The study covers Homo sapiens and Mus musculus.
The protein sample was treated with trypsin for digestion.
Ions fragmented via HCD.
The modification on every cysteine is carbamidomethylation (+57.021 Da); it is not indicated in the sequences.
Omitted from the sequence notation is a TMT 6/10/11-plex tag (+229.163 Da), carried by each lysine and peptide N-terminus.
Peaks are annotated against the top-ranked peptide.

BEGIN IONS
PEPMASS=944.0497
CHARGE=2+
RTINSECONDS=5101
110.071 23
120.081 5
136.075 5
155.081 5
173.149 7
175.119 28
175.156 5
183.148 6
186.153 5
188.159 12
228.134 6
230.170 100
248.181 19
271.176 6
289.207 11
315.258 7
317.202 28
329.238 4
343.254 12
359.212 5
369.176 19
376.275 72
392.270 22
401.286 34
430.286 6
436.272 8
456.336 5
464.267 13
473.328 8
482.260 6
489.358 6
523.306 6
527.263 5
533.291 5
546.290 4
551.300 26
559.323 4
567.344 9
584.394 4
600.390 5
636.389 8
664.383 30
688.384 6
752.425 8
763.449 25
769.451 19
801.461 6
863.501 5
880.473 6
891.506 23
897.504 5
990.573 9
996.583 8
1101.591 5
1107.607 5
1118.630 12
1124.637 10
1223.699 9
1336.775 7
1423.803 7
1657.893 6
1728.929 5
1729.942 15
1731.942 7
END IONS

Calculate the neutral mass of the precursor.
The calculation (m/z − 1.00728) × 2 returns 1886.085 Da.

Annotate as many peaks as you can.
* 175.119 = y1
* 401.286 = y3
* 769.451 = y7
* 897.504 = y8
* 996.583 = y9
* 1124.637 = y10
* 1223.699 = y11
* 1336.775 = y12
* 1423.803 = y13
* 317.202 = b1
* 464.267 = b2
* 551.300 = b3
* 664.383 = b4
* 763.449 = b5
* 891.506 = b6
* 990.573 = b7
* 1118.630 = b8
* 271.176 = y2-NH3
* 752.425 = y7-NH3
* 880.473 = y8-NH3
* 1107.607 = y10-NH3
* 533.291 = b3-H2O
* 1101.591 = b8-NH3
* 289.207 = a1
* 436.272 = a2
* 523.306 = a3
* 636.389 = a4
* 155.081 = internal PG
* 228.134 = internal VQ
* 369.176 = internal PGVD
* 482.260 = internal PGVDI
* 120.081 = imm F
* 230.170 = cleaved tag

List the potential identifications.
1. SFSLVQVQPGVDIIR (prob. 0.99)

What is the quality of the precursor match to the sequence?
That is an error of +1.1 ppm, since the calculated m/z is 944.0487.

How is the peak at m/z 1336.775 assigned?
The m/z 1336.775 peak is y12, meaning the last 12 residues (LVQVQPGVDIIR), charge 1+.